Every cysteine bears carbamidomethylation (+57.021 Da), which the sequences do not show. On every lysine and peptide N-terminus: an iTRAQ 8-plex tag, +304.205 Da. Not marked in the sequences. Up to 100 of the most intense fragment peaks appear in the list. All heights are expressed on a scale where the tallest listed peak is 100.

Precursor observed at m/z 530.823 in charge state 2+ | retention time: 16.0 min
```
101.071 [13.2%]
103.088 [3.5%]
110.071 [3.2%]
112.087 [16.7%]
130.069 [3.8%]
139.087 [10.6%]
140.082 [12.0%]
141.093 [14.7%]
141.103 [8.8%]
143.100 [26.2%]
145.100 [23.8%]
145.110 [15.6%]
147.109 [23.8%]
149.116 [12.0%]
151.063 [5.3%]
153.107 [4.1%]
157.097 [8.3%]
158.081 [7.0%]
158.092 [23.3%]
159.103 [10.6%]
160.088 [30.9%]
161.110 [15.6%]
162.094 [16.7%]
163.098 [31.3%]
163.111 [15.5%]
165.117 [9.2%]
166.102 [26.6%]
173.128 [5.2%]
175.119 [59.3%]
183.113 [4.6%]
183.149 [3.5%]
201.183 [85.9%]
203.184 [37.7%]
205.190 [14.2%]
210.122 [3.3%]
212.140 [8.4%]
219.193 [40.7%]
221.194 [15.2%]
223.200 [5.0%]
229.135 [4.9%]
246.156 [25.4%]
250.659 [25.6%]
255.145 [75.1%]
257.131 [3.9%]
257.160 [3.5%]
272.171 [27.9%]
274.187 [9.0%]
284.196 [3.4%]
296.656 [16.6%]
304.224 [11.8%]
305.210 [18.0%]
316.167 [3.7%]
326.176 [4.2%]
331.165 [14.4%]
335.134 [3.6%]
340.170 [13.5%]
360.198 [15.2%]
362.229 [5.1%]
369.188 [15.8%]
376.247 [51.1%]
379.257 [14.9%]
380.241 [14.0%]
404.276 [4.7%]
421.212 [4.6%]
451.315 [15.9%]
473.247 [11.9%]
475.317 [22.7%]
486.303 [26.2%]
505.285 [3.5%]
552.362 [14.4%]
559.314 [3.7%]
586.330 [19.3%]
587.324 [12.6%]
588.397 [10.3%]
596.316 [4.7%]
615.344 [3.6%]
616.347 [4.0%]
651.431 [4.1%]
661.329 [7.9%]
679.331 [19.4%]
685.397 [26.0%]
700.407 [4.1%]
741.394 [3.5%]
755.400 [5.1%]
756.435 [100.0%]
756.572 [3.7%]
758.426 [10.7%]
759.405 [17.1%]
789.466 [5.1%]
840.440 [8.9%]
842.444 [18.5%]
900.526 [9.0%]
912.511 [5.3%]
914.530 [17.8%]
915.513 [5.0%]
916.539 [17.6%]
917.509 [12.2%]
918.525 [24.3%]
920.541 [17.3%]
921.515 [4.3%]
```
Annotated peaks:
* 175.119 = y1+ +R
* 272.171 = y2+ +P
* 473.247 = y4+ +SN
* 586.330 = y5+ +L
* 685.397 = y6+ +V
* 376.247 = b1+ +A
* 475.317 = b2+ +V
* 588.397 = b3+ +L
* 789.466 = b5+ +SN
* 158.092 = y1-NH3+
* 255.145 = y2-NH3+
* 369.188 = y3-NH3+
* 112.087 = imm R-NH3
* 305.210 = cleaved tag
Peptide: AVLSNPR (95%)
Modifications: only the fixed ones; Molecular formula: C39[13C]7H81N14[15N]O13; Calculated monoisotopic mass: 1059.6343 Da; Intensity explained: 24%; Cleavages seen: 5 of 6; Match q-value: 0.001; From protein: ABC-transporter ATP-binding protein (MAE_31310, B0JL14); Species: Microcystis aeruginosa; Order taken from the database: S4-N5

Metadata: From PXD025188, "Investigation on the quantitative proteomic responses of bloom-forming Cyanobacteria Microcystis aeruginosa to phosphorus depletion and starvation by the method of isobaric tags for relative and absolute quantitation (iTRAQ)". Species: Microcystis aeruginosa. Recorded for this sample: strain: FACHB-905; material: cells; medium: BG-11 with varied phosphorus; time: 7 days; mixed conditions: phosphorus 5.4 mg/L (2 replicates), 0.054 mg/L (3 replicates), 0 mg/L (3 replicates); fraction: SCX fraction 6. The protease used was trypsin. Spectra from Q Exactive HF, fragmentation method HCD.